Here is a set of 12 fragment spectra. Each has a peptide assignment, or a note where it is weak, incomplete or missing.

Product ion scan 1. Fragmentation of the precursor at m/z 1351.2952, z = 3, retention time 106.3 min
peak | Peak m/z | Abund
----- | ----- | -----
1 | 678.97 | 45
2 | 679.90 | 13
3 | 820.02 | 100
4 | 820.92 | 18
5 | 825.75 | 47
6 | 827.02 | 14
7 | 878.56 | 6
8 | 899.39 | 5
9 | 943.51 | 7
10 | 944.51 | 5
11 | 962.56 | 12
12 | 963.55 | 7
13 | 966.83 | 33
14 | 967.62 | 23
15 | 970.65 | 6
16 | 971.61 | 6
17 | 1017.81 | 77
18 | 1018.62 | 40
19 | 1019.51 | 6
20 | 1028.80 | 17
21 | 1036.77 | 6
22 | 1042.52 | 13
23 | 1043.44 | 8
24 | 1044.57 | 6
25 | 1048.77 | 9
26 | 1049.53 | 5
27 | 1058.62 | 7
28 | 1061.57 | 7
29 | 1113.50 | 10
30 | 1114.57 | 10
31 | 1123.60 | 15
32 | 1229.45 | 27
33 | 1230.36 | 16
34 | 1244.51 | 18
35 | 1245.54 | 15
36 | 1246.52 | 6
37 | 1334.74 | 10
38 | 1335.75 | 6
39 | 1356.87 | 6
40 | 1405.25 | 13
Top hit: SNHQEFEAVAMPESLESAYPEGSQVGSEVGTVEGSTALK
Conf.: uncertain
Close rivals: -
Peak identities: 943.51 b8, 962.56 y10, 963.55 y10 isotope, 966.83 y20^2+, 1042.52 b9, 1043.44 b9 isotope, 1061.57 y11, 1113.50 b10, 1244.51 b11, 1245.54 b11 isotope, 1334.74 y14, 1335.75 y14 isotope

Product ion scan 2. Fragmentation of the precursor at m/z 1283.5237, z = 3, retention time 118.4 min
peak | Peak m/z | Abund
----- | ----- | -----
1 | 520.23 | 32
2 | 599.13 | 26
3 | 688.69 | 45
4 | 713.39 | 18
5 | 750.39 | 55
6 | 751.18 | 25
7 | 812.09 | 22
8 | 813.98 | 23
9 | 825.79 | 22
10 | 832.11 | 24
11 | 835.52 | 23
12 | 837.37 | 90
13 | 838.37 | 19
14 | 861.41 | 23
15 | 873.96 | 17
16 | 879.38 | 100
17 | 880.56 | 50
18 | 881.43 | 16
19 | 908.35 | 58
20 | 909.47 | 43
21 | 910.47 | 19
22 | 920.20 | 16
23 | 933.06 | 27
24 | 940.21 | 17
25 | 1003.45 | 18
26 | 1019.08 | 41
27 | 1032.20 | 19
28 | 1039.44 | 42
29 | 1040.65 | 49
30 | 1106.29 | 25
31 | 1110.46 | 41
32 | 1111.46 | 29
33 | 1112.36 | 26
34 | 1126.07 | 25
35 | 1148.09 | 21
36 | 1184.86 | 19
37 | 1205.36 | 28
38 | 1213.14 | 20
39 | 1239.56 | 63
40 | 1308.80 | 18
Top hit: EETPPPVEPEEEEDTEDAGLDDWEAMASDEETEK
Conf.: uncertain
Close rivals: -
Peak identities: 520.23 y9^2+, 713.39 y12^2+, 750.39 b7 or y6, 837.37 y7, 838.37 y7 isotope, 861.41 b8-H2O, 879.38 b8, 880.56 b8 isotope, 908.35 y8, 909.47 y8 isotope, 1003.45 b18-H2O^2+, 1039.44 y9, 1040.65 b19^2+, 1110.46 y10, 1111.46 y10 isotope, 1239.56 y11

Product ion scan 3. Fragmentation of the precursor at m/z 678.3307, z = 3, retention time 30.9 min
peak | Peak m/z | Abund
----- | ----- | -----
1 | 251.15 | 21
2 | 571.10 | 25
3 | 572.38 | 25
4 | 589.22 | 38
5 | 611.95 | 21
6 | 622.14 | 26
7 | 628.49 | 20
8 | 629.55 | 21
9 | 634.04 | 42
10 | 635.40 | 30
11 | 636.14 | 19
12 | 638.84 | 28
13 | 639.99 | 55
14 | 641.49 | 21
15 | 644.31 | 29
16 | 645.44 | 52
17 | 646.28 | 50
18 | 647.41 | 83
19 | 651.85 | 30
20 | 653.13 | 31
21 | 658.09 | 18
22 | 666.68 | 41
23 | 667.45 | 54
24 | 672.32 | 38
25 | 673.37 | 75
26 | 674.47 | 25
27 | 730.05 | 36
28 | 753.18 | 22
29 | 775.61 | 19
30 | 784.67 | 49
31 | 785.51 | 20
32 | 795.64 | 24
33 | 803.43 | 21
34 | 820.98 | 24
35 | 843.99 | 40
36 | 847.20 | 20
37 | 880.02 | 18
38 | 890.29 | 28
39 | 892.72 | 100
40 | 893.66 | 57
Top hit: RKNAIASDSEADSDTEVPK
Conf.: probable
Close rivals: -
Molecular formula: C82H137N25O35
Calculated mass: 2031.9709 Da
Matched intensity: 16%
Peak identities: 572.38 b11^2+, 589.22 y11^2+, 672.32 precursor-H2O^3+, 673.37 b13^2+, 775.61 y7, 890.29 y8

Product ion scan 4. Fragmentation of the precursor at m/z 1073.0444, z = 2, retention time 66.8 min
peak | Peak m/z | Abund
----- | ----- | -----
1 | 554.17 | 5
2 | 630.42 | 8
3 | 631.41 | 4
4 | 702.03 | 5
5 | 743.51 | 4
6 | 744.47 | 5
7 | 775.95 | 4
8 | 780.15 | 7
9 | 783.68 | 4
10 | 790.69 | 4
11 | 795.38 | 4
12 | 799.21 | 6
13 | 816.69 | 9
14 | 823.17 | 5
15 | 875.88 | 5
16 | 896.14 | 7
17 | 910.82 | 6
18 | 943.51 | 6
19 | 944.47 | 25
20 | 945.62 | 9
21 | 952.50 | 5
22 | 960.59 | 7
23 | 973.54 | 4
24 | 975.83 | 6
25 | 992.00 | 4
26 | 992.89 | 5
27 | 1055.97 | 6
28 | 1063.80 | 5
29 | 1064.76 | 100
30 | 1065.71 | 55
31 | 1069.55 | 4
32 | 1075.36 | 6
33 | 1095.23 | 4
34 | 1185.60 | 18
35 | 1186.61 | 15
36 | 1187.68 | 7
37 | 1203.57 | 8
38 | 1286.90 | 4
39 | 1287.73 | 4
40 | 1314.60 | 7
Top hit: QLLADKYQPDTELPETQR
Conf.: probable
Close rivals: -
Molecular formula: C93H149N25O33
Calculated mass: 2144.0750 Da
Matched intensity: 18%
Peak identities: 630.42 y5, 743.51 y6, 896.14 y15^2+, 943.51 b8-NH3, 952.50 y16^2+, 960.59 b8, 973.54 y8, 1185.60 y10, 1186.61 y10 isotope

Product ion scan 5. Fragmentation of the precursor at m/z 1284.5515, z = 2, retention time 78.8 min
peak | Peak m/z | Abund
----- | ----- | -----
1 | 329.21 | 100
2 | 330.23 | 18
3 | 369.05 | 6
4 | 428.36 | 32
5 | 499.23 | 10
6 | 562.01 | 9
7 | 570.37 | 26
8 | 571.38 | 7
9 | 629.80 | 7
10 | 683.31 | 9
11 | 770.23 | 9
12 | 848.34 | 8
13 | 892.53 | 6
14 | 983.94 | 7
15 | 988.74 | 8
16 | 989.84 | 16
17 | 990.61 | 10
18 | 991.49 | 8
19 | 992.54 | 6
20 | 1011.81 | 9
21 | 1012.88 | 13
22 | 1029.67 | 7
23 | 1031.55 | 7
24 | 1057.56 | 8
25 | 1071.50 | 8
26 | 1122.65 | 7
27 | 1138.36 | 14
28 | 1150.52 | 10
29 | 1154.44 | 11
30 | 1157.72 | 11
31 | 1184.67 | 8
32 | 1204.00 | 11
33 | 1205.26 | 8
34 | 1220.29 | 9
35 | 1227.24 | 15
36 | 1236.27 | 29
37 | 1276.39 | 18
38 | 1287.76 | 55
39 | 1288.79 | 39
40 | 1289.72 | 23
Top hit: IMEETSGM[Oxidation]EEEEEEESIAAVPGR
Conf.: uncertain
Close rivals: IM[Oxidation]EETSGMEEEEEEESIAAVPGR (outside chance)
Peak identities (best match): 329.21 y3, 428.36 y4, 499.23 y5, 570.37 y6, 571.38 y6 isotope, 683.31 y7, 770.23 y8, 1157.72 y11, 1276.39 precursor-NH3^2+

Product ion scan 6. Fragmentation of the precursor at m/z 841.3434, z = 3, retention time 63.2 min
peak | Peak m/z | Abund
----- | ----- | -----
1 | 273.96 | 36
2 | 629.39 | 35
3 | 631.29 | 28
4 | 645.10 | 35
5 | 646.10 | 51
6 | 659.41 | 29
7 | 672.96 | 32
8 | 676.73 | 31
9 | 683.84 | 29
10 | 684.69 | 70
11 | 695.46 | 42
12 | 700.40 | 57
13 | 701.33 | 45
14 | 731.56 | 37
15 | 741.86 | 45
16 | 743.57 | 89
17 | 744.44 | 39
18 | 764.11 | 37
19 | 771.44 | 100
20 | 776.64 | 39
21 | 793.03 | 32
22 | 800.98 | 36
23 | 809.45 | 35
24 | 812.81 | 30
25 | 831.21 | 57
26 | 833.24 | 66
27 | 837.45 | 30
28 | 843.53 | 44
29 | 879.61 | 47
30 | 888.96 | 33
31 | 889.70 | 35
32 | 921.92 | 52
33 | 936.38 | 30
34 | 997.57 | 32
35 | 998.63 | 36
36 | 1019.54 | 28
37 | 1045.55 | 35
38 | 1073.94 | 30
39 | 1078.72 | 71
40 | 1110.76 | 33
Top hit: [Gln->pyro-Glu]-QEDSESSEEESDSEEAAASPAQVK
Conf.: probable
Close rivals: -
Molecular formula: C99H152N26O51
Calculated mass: 2521.0100 Da
Matched intensity: 21%
Peak identities: 629.39 y6, 631.29 a6, 659.41 b6 or b12-H2O^2+, 695.46 y14^2+, 700.40 y7, 771.44 y8, 776.64 b14^2+, 888.96 y17^2+

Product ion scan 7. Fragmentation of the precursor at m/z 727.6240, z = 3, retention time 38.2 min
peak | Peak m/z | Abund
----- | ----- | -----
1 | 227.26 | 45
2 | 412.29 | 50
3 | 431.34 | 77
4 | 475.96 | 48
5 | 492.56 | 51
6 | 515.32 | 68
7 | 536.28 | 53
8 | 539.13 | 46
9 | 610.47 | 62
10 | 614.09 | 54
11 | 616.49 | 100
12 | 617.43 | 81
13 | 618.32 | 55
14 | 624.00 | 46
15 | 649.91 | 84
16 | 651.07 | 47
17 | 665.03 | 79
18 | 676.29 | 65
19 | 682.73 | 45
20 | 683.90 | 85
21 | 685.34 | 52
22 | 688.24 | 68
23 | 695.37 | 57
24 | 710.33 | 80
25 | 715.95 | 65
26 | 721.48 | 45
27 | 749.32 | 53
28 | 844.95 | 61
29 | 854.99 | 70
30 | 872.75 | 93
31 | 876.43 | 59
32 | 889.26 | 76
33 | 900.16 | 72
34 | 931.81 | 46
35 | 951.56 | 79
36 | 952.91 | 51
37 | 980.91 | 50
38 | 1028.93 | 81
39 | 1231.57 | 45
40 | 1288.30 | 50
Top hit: DDAEESSSEPEEENVGNDTK
Conf.: uncertain
Close rivals: -
Peak identities: 431.34 b4, 515.32 b10-H2O^2+, 616.49 y11^2+, 876.43 y8, 1231.57 y11

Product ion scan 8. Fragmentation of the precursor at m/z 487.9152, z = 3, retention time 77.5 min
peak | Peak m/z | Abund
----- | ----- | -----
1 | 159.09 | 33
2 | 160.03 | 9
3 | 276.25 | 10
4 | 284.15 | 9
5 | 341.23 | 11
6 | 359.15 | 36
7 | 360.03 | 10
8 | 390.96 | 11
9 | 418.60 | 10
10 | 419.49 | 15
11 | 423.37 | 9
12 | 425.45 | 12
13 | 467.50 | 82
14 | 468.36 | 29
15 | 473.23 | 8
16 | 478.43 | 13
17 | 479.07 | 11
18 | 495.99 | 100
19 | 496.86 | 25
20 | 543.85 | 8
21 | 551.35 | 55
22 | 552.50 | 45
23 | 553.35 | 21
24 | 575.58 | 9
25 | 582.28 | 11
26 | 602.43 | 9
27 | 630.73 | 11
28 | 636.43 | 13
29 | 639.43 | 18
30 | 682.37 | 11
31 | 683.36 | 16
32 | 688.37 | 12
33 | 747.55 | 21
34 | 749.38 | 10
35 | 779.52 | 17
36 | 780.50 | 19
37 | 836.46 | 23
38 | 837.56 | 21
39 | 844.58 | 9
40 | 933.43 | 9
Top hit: DGWLGPGPMPAVHK
Conf.: secure
Close rivals: -
Molecular formula: C67H100N18O17S
Calculated mass: 1460.7235 Da
Matched intensity: 57%
Peak identities: 159.09 imm(W), 276.25 y5^2+, 284.15 y2, 341.23 b3-H2O, 359.15 b3, 360.03 b3 isotope, 390.96 b8^2+, 418.60 y8^2+, 467.50 y9^2+, 495.99 y10^2+, 551.35 y5, 682.37 y6, 683.36 b7, 779.52 y7, 780.50 b8, 836.46 y8, 933.43 y9

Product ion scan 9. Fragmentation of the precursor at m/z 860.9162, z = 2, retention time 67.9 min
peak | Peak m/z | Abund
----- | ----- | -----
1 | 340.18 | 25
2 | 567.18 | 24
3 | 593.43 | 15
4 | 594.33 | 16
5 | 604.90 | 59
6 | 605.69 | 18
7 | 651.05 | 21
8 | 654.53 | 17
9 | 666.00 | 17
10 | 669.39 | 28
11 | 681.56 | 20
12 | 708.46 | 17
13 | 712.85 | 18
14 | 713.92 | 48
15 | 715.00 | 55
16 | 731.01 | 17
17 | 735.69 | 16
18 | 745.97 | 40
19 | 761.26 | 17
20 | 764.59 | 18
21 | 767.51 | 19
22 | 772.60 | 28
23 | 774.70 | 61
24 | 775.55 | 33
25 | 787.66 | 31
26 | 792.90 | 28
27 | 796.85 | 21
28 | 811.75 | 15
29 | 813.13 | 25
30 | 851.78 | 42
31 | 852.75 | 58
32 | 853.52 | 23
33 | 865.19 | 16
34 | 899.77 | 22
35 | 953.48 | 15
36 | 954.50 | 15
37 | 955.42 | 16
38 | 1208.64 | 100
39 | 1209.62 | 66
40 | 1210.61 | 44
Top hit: [Acetyl]-MGPGQPASTC[Carbamidomethyl]VHLAPR
Conf.: probable
Close rivals: -
Molecular formula: C72H117N23O22S2
Calculated mass: 1719.8185 Da
Matched intensity: 35%
Peak identities: 593.43 b6-NH3 or y5, 604.90 y11^2+, 681.56 b7, 745.97 y14^2+, 774.70 y15^2+, 851.78 precursor-H2O^2+, 953.48 y8, 1208.64 y11, 1209.62 y11 isotope

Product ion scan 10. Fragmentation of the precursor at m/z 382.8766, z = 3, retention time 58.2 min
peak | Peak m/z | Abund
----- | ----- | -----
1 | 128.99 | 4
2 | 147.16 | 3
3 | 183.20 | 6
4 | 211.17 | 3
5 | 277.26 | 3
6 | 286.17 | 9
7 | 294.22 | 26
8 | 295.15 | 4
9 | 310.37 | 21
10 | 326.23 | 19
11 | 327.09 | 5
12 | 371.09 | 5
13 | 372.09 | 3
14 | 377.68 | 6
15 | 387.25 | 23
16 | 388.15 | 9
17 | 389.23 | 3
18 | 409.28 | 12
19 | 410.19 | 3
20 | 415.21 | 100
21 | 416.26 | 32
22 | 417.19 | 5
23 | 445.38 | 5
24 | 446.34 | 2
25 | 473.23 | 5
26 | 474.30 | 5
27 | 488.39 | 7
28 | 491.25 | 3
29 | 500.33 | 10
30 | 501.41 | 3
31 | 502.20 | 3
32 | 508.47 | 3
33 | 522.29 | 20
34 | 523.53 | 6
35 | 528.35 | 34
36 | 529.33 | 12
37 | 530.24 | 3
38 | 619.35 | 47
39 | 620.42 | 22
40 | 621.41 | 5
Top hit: REEIPLDFK
Conf.: secure
Close rivals: -
Molecular formula: C52H83N13O16
Calculated mass: 1145.6081 Da
Matched intensity: 73%
Peak identities: 147.16 y1, 286.17 b2, 294.22 y2, 310.37 y5^2+, 387.25 a3, 409.28 y3, 410.19 y3 isotope, 415.21 b3, 416.26 b3 isotope, 522.29 y4, 528.35 b4, 529.33 b4 isotope, 619.35 y5, 620.42 y5 isotope

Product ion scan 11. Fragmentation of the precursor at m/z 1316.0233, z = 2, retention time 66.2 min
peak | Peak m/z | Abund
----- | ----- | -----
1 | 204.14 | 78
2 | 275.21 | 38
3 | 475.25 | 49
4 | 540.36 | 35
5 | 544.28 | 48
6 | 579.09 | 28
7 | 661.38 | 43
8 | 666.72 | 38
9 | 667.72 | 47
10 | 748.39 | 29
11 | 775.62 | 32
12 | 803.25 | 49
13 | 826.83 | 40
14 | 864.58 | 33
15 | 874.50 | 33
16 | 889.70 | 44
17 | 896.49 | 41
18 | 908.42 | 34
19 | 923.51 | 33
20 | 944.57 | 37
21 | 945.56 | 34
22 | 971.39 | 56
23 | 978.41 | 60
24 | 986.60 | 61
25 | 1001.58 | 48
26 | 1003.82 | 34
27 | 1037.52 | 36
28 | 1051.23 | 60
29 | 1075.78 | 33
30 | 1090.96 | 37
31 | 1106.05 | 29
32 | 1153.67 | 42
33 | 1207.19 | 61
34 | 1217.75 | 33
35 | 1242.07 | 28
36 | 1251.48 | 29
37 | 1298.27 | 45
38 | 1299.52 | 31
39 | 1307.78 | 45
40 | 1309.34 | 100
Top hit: SMVEDLQSEESDEDDSSSGEEAAGK
Conf.: probable
Close rivals: -
Molecular formula: C101H159N27O53S
Calculated mass: 2630.0297 Da
Matched intensity: 25%
Peak identities: 204.14 y2, 275.21 y3, 475.25 y5, 544.28 b5-H2O, 661.38 y7, 748.39 y8, 803.25 b7, 1037.52 y11, 1207.19 y23^2+

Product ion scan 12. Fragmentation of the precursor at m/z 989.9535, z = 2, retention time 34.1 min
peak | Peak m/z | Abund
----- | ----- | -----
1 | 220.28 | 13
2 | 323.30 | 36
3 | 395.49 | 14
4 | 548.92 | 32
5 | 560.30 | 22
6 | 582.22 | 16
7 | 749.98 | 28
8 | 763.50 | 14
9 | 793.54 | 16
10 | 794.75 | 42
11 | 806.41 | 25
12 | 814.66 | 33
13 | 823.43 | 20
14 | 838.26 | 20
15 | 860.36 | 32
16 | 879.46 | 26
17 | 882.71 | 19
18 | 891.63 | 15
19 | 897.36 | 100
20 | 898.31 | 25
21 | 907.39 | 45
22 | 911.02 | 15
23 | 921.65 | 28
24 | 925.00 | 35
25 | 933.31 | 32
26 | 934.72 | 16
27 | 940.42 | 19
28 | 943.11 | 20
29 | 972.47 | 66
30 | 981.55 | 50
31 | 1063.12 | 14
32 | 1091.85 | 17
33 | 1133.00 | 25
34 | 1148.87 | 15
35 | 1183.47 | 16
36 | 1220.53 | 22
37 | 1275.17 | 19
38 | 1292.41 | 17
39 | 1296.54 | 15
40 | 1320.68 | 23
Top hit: no peptide assigned

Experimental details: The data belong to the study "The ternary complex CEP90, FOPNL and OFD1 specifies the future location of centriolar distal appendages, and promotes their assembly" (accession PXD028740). organism=Homo sapiens. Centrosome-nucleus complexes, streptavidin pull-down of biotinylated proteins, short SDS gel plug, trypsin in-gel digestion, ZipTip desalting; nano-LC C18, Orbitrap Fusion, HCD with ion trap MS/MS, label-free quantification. Recorded for this sample: strain: HEK293 Flp-In T-REx; material: centrosome-nucleus complexes; extract: streptavidin pull-down (BioID). The proteins were cleaved with trypsin. Mass spectrometer: Orbitrap Fusion. Fragmentation method: CID. The fragment scans are low resolution (about ±0.5 m/z).